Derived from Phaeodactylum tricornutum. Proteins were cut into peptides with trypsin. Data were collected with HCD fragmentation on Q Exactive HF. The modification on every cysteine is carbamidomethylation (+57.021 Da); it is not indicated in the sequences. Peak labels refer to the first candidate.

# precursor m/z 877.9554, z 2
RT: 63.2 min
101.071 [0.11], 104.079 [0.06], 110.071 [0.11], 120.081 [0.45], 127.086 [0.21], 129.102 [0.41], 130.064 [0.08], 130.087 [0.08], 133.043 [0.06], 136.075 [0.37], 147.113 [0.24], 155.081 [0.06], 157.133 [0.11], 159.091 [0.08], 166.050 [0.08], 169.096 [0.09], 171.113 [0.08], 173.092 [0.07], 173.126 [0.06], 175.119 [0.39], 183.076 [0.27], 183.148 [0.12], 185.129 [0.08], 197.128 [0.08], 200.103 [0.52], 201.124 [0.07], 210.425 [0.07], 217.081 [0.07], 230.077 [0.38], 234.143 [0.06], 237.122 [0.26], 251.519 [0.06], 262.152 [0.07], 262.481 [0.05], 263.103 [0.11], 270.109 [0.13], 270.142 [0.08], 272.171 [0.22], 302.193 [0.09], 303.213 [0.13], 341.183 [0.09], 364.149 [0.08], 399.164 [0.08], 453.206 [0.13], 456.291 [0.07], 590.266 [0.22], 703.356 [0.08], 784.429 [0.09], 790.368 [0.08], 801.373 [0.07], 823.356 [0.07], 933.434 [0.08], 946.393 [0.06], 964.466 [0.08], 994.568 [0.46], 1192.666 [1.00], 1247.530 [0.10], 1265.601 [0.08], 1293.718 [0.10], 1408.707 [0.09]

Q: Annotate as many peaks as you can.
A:
175.12 y1+
272.17 y2+
456.29 y4+
784.43 y7+
994.57 y9+
1192.67 y11+
1293.72 y12+
200.10 b2+
183.08 b2-NH3+
364.15 FDT internal
101.07 imm. Q
120.08 imm. F

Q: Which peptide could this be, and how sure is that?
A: AQFDTPTPIQAEALPR (prob. 0.99)

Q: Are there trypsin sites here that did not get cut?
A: No missed cleavages.

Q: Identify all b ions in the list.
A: b2.